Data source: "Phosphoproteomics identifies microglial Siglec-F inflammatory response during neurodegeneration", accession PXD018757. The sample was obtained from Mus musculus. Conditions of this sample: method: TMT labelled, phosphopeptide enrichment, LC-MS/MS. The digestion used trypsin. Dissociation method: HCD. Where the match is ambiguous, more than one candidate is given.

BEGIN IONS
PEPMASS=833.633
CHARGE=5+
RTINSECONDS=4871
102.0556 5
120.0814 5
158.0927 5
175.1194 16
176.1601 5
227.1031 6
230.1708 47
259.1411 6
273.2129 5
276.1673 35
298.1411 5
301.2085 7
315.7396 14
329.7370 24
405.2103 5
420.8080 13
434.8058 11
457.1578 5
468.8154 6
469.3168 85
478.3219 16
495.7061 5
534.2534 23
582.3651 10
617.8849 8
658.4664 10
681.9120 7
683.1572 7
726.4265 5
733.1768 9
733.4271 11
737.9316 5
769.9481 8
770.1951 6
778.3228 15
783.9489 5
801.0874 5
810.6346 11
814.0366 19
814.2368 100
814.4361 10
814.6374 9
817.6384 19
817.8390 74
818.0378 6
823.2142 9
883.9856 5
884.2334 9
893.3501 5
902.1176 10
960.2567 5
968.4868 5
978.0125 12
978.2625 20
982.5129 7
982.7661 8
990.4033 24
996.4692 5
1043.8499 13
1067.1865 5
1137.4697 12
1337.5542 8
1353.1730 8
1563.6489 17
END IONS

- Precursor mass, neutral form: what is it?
  Subtract 1.00728 from the m/z and multiply the result by 5: 4163.129 Da.

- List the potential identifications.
  [TMT6plex]-AK[TMT6plex]PLS[Phospho]PEAQPK[TMT6plex]EEAK[TMT6plex]PEAEFPDEDEETR
Confidence in the match: firm, 99%
Competing matches: -

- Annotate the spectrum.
  y1 at 175.1194, y2 at 276.1673, y3 at 405.2103, y4 at 534.2534, y6 at 778.3228, y7 at 893.3501, y8 at 990.4033, y8++ at 495.7061, y9 at 1137.4697, y11 at 1337.5542, y13 at 1563.6489, y15++ at 996.4692, y19+++ at 902.1176, y21+++ at 968.4868, y23+++ at 1043.8499, b1 at 301.2085, b2 at 658.4664, b2++ at 329.7370, b4++ at 434.8058, y1-NH3 at 158.0927, y2-NH3 at 259.1411, b5-H3PO4++ at 469.3168, b7-H3PO4++ at 582.3651, b8-H3PO4++ at 617.8849, b9-H3PO4++ at 681.9120, a1 at 273.2129, p-H3PO4^5 at 814.0366, int(PE) at 227.1031, int(PEA) at 298.1411, int(PDED) at 457.1578, Imm-E at 102.0556, Imm-F at 120.0814, tag ion at 230.1708

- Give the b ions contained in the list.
  b1, b2 and b4.

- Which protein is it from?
  RNA-binding protein 33 (Rbm33, Q9CXK9), residues 812 to 839.

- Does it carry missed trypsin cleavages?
  1, on the C-terminal side of K11.